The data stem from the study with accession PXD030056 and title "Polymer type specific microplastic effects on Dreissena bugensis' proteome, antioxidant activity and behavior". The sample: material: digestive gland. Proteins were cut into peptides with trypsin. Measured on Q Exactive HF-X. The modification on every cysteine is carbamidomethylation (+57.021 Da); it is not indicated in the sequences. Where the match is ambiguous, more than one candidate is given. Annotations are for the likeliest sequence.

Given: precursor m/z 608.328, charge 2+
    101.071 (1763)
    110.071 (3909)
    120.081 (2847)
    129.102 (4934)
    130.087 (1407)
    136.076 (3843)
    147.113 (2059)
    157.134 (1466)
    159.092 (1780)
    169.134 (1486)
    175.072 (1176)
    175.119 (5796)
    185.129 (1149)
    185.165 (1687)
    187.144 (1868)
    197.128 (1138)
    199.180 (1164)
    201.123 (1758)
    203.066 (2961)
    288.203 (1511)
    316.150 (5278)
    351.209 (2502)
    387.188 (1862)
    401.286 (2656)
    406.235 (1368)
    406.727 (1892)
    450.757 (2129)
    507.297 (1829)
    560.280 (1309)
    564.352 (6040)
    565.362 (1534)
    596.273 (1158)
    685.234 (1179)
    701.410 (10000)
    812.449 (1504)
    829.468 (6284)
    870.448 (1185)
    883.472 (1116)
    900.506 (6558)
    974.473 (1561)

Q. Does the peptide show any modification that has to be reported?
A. Negative.

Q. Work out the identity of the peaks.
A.
m/z 175.119: y1
m/z 288.203: y2
m/z 401.286: y3
m/z 564.352: y4
m/z 701.410: y5
m/z 351.209: y5++
m/z 829.468: y6
m/z 900.506: y7
m/z 450.757: y7++
m/z 507.297: y8++
m/z 203.066: b2
m/z 316.150: b3
m/z 387.188: b4
m/z 812.449: y6-NH3
m/z 406.727: y6-NH3++
m/z 883.472: y7-NH3
m/z 175.072: a2
m/z 157.134: int LA-CO
m/z 185.129: int LA
m/z 101.071: Imm-Q
m/z 110.071: Imm-H
m/z 136.076: Imm-Y

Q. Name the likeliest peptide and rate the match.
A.
  SDLAQHYLIR [99%]

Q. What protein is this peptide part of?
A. T-complex protein 1 subunit gamma (DPMN_107594, A0A9D4K767, Dreissena polymorpha), residues 297 to 306; it is shared, with other genes numbering 1.

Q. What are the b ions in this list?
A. b2, b3 and b4.

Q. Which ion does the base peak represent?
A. The peak at m/z 701.410 comes from y5, that is, the last 5 residues (HYLIR), charge 1+.

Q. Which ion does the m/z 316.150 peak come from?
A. Ion b3 is the peak at m/z 316.150: the first 3 residues (SDL), charge 1+.